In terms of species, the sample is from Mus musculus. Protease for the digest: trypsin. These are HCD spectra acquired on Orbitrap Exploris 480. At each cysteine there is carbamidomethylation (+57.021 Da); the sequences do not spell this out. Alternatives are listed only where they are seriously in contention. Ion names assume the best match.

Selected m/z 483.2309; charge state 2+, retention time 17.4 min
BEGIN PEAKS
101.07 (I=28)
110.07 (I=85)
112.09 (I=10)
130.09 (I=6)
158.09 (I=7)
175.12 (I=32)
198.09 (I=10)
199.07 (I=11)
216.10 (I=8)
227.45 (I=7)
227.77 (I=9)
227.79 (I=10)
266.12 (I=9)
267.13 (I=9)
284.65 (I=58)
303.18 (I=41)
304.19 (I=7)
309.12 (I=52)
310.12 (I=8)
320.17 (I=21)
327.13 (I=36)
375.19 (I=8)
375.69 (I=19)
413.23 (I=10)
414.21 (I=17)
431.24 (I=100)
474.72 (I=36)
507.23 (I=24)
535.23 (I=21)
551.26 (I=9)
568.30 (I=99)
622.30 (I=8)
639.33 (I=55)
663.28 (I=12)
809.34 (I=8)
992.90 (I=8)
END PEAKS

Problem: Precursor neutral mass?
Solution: That works out to 964.447 Da: (m/z − 1.00728) × 2.

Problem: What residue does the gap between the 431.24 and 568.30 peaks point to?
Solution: The step is 137.06; histidine (H) has residue mass 137.06 and matches it.

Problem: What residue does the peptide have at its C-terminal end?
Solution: Arginine (R)

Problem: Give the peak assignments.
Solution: 175.12 [y_1 +R], 303.18 [y_2 +Q], 431.24 [y_3 +Q], 568.30 [y_4 +H], 284.65 [y_4(2+)], 639.33 [y_5 +A], 320.17 [y_5(2+)], 199.07 [b_2 +(-17.03)-QS], 327.13 [b_3 +Q], 535.23 [b_5 +AH], 663.28 [b_6 +Q], 158.09 [y_1-17], 413.23 [y_3-18], 414.21 [y_3-17], 622.30 [y_5-17], 375.69 [y_6-17(2+)], 309.12 [b_3-18], 507.23 [a_5], 474.72 [p-17(2+)], 198.09 [internal SQ-18], 216.10 [internal SQ], 266.12 [internal HQ], 101.07 [immonium Q], 110.07 [immonium H], 112.09 [immonium R-17]

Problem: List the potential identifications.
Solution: (-17.03)-QSQAHQQR (high)